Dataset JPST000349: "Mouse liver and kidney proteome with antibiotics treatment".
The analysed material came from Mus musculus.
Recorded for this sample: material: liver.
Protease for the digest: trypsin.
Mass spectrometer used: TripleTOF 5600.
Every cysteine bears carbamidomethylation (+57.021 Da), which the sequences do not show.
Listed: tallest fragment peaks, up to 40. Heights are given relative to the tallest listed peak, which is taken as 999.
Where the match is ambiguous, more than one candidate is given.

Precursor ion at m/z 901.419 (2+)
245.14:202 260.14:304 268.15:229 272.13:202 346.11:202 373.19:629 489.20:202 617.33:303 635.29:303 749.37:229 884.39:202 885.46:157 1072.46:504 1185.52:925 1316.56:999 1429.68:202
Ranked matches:
- MQLIMLCYNPDFEK (0.90)
Modifications: only the fixed ones; Formula: C80H124N18O23S3; Explained intensity: 56%; Backbone bonds with an ion: 4 of 13; Observed mass: 1800.823 Da
Peak annotations: 373.19 -> b3; 489.20 -> internal-PDFE; 1072.46 -> y8; 1185.52 -> y9; 1316.56 -> y10